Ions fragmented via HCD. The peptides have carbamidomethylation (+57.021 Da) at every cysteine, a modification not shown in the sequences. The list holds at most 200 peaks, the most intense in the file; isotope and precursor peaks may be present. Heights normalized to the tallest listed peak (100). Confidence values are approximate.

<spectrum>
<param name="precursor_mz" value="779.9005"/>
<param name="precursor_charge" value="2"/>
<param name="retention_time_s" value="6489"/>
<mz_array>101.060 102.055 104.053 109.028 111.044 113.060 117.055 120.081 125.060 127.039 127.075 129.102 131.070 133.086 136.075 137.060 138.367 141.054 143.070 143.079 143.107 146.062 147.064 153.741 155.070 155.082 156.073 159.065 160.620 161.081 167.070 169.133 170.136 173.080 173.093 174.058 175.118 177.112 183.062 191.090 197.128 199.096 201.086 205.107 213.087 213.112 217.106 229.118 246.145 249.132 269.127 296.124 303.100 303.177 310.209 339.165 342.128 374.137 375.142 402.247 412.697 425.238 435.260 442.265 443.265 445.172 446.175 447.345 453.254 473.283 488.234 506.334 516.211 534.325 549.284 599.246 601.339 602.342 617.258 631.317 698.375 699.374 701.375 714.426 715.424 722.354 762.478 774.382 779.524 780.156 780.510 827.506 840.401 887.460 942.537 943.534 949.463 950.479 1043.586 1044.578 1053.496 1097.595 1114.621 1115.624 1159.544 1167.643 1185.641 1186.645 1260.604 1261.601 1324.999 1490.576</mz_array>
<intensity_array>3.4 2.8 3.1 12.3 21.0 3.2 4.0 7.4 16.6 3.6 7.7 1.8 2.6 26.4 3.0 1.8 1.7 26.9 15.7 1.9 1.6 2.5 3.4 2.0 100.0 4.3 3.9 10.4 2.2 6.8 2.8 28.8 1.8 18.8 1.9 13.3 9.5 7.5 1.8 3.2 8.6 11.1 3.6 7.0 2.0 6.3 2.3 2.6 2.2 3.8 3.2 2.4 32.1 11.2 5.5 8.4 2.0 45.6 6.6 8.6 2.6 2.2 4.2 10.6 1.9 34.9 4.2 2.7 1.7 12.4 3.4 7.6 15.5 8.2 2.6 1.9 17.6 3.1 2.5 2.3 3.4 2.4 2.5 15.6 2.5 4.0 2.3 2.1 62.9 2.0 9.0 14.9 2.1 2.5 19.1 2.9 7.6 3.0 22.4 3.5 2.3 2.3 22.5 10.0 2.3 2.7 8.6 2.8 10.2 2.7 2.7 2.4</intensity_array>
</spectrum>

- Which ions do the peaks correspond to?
  175.118 y1 +R
303.177 y2 +Q
402.247 y3 +V
473.283 y4 +A
601.339 y5 +Q
714.426 y6 +L
827.506 y7 +L
942.537 y8 +D
1043.586 y9 +T
1114.621 y10 +A
1185.641 y11 +A
174.058 b1 +(ac)-M
303.100 b2 +E
374.137 b3 +A
445.172 b4 +A
516.211 b5 +A
617.258 b6 +T
1097.595 y10-NH3
1167.643 y11-H2O
599.246 b6-H2O
146.062 a1
102.055 E immonium
104.053 M immonium
375.142 b3 iso1
446.175 b4 iso1
602.342 y5 iso1
715.424 y6 iso1
943.534 y8 iso1
1115.624 y10 iso1
1186.645 y11 iso1

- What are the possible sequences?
  (ac)-MEAAATDLLQAVQR 99%